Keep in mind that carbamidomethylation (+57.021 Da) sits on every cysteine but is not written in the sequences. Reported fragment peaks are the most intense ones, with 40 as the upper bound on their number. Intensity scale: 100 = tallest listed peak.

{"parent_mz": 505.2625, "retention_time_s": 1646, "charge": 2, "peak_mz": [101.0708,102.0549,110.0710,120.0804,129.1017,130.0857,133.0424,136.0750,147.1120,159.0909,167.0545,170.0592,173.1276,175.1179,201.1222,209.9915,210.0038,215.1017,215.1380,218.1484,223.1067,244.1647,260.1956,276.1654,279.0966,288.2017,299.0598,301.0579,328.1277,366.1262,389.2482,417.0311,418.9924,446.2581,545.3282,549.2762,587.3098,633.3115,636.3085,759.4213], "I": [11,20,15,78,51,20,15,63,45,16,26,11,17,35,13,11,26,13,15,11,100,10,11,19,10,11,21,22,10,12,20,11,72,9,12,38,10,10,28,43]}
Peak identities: 147.1120 -> y1 | 218.1484 -> y2 | 446.2581 -> y4 | 545.3282 -> y5 | 759.4213 -> y7 | 366.1262 -> b3 | 129.1017 -> y1-H2O | 130.0857 -> y1-NH3 | 201.1222 -> y2-NH3 | 223.1067 -> a2 | 102.0549 -> imm. E | 136.0750 -> imm. Y
Rank 1: SYDVVVEAK (near certain)
Chemical formula: C45H72N10O16
Calculated mass: 1008.5128 Da
Precursor mass error: -2.3 ppm
Matched intensity: 40%
Bond coverage: 6 of 8
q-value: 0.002
Protein: Titin-like isoform X3 (LOC116288075, A0A6P8HDK5)
Neutral mass: 1008.510 Da
Order not fixed by the main ion series: S1-Y2, V6-E7

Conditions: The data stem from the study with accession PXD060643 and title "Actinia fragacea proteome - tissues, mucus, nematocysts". The analysed material came from Actinia fragacea. Experimental condition: extract: SDT buffer protein extract, trypsin digest. Digestion enzyme: trypsin. Spectra from Q Exactive HF.